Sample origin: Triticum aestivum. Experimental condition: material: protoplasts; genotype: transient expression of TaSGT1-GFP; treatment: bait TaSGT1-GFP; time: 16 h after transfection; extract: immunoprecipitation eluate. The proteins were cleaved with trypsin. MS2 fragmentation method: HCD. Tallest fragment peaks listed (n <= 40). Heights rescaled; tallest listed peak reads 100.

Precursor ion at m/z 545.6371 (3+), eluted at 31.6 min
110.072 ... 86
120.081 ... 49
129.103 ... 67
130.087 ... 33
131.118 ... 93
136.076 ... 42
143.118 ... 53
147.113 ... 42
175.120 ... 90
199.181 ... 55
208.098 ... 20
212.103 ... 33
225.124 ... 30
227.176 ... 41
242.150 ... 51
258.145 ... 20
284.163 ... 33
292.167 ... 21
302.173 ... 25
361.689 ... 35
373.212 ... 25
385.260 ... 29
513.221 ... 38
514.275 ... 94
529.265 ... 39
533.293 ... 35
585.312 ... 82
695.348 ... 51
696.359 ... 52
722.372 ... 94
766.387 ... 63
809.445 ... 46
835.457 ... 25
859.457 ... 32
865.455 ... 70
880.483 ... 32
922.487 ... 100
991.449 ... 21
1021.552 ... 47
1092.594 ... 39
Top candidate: LQSTLAVSLHAPNQR
Chance of being right: 0.99
Modifications: none; Elemental formula: C70H119N23O22; Share of listed intensity explained: 45%; Measured neutral mass: 1633.889 Da; Residues whose order the peaks leave open: L1-Q2, S3-L5, P12-Q14
Peak annotations: y1 (175.120) | y4 (514.275) | y5 (585.312) | y6 (722.372) | y6++ (361.689) | y7 (835.457) | y8 (922.487) | y9 (1021.552) | y10 (1092.594) | b2 (242.150) | b2-NH3 (225.124) | int(AVS) (258.145) | int(STL-H2O) (284.163) | int(STL) (302.173) | int(STLA) (373.212) | immonium H (110.072)
Apparently also in the isolation window: NPALYGELSK (2+), giving y1 (147.113) | b2 (212.103) | y5 (533.293) | y6 (696.359) | y7 (809.445) | y8 (880.483)